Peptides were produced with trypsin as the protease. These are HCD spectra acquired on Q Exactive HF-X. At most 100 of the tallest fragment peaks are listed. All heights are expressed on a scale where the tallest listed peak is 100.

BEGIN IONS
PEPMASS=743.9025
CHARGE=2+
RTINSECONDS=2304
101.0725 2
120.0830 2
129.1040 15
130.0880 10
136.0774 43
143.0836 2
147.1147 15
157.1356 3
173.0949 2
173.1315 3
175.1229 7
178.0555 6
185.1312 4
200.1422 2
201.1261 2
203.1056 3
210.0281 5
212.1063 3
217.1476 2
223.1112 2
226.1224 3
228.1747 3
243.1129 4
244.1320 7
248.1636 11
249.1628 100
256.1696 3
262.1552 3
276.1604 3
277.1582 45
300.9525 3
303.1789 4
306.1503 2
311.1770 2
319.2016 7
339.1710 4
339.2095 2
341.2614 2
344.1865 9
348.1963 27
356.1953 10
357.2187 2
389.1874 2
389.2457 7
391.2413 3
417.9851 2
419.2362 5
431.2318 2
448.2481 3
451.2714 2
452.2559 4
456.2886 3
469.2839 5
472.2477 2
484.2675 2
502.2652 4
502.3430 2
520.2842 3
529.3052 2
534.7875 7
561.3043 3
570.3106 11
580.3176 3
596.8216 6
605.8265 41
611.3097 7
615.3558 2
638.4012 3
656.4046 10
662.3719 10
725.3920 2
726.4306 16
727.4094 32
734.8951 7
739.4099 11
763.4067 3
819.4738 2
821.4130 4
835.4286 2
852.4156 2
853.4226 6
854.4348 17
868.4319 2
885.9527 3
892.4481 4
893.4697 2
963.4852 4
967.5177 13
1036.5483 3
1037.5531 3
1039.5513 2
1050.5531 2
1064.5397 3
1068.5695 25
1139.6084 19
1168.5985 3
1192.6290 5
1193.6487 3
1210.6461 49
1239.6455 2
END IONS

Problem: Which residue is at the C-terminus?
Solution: Lysine, K.

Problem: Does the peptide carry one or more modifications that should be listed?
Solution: No, none to report.

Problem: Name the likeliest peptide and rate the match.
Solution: {"YIAATIDKYEATK": "99%"}

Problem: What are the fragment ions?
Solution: a2 (249.1628), y11 (1210.6461), b2 (277.1582), imm Y (136.0774), y11^2 (605.8265), b3 (348.1963), y9 (1068.5695), y10 (1139.6084), y7 (854.4348), y1-H2O (129.1040), y1 (147.1147), y8 (967.5177), y2 (248.1636), y10^2 (570.3106), y6 (739.4099), y12^2 (662.3719), y1-NH3 (130.0880), y3 (319.2016), p-H2O^2 (734.8951), y5 (611.3097), y9^2 (534.7875), int. DK (244.1320), y11-H2O^2 (596.8216), y11-H2O (1192.6290), b4 (419.2362), b5-H2O (502.2652), int. IA (185.1312), y4 (448.2481), int. IA-CO (157.1356), b5 (520.2842), y10-H2O^2 (561.3043), a4 (391.2413), b10 (1168.5985), int. IAA (256.1696), int. IDK (357.2187), int. AT (173.0949), y8^2 (484.2675), b6-H2O (615.3558), b11 (1239.6455), y9-H2O (1050.5531), int. AA (143.0836), b9 (1039.5513)

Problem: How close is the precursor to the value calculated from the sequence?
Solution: The computed m/z is 743.8930; the error is therefore +12.7 ppm.